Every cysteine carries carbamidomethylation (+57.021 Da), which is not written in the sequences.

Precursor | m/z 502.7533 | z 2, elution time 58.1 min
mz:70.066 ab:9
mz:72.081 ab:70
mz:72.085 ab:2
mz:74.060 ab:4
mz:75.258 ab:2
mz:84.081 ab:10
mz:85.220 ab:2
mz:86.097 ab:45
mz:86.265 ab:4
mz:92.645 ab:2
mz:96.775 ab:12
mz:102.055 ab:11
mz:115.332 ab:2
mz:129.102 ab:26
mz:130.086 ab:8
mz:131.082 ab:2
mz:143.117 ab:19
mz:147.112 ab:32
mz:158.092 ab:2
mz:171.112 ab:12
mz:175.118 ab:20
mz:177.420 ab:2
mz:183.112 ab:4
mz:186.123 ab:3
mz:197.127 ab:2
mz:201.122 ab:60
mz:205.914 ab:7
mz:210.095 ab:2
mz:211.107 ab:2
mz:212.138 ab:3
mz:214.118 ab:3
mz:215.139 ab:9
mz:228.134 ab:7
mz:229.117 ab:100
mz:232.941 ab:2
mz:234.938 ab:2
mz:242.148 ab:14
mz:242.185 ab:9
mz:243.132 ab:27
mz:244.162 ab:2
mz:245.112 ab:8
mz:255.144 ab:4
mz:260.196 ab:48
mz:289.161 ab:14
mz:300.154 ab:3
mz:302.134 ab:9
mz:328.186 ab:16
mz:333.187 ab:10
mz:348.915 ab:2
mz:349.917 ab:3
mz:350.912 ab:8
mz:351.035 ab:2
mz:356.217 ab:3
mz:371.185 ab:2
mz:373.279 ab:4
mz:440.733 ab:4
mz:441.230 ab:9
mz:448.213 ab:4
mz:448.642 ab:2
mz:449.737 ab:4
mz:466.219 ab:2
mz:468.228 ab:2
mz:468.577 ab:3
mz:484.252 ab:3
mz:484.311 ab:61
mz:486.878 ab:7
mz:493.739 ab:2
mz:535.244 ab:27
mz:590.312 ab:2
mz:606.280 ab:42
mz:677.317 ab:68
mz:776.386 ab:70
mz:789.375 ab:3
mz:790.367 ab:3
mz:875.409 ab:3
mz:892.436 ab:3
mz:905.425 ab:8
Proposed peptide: VEVAASDSAR
How sure: high
Elemental formula: C40H69N13O17
Precursor error: -1.4 ppm
Bond coverage: 8 of 9
Measured neutral mass: 1003.492 Da
Order taken from the database: S8-A9
Fragment matches: 72.081 is imm V, 102.055 is imm E, 143.117 is VA-CO internal, 158.092 is y1-NH3, 171.112 is VA internal, 175.118 is y1, 201.122 is a2, 211.107 is b2-H2O, 229.117 is b2, 242.148 is VAA internal, 300.154 is EVA internal, 328.186 is b3, 333.187 is y3, 448.213 is y4, 535.244 is y5, 606.280 is y6, 677.317 is y7, 776.386 is y8, 905.425 is y9

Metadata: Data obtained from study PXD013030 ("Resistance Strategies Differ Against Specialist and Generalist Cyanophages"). Sample conditions: organism: Synechococcus; treatment: cyanophage infection. For digestion, trypsin was used. Fragment spectra were generated by HCD and measured on Q Exactive.